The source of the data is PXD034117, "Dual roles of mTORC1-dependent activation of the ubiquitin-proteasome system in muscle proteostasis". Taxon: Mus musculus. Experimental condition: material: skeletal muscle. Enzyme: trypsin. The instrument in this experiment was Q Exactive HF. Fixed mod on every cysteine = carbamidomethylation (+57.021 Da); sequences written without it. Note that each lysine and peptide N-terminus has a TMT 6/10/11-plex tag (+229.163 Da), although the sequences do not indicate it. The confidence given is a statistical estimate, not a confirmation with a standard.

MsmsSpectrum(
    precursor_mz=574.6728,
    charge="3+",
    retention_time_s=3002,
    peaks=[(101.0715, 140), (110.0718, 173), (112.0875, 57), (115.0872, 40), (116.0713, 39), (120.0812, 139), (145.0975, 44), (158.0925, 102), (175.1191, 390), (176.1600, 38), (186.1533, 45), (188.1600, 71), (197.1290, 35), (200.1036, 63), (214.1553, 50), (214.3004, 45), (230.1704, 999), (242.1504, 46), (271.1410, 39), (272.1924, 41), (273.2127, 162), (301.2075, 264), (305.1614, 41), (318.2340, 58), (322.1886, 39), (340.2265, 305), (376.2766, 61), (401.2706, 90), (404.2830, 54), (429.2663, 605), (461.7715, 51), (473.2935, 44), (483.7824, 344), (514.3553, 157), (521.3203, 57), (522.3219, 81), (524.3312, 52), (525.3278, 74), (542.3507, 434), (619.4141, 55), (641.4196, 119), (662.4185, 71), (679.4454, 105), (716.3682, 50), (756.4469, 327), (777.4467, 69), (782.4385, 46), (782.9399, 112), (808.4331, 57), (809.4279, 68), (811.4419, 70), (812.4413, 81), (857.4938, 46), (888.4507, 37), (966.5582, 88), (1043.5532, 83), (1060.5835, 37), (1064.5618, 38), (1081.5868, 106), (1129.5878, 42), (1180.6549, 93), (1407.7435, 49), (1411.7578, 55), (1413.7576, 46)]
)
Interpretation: AQLVDTADKFR
Confidence in the match: high, 99%
PTMs: only the fixed ones; Error: +5.1 ppm; Matched intensity: 75%; Cleavages seen: 9 of 10; From protein: Spectrin beta chain, erythrocytic (Sptb, P15508); Residues: 1888-1898
Fragment ions: 101.0715 -> imm Q; 112.0875 -> imm R-NH3; 120.0812 -> imm F; 158.0925 -> y(1)-NH3; 175.1191 -> y(1); 214.1553 -> internal-QL-CO; 230.1704 -> cleaved tag; 242.1504 -> internal-QL; 273.2127 -> a(1); 301.2075 -> b(1); 305.1614 -> y(2)-NH3; 322.1886 -> y(2); 340.2265 -> y(3)^2; 401.2706 -> a(2); 429.2663 -> b(2); 473.2935 -> internal-DK; 483.7824 -> y(6)^2; 514.3553 -> a(3); 525.3278 -> b(3)-NH3; 542.3507 -> b(3); 641.4196 -> b(4); 662.4185 -> y(3)-NH3; 679.4454 -> y(3); 756.4469 -> b(5); 777.4467 -> y(4)-NH3; 857.4938 -> b(6); 966.5582 -> y(6); 1043.5532 -> b(8); 1064.5618 -> y(7)-NH3; 1081.5868 -> y(7); 1180.6549 -> y(8)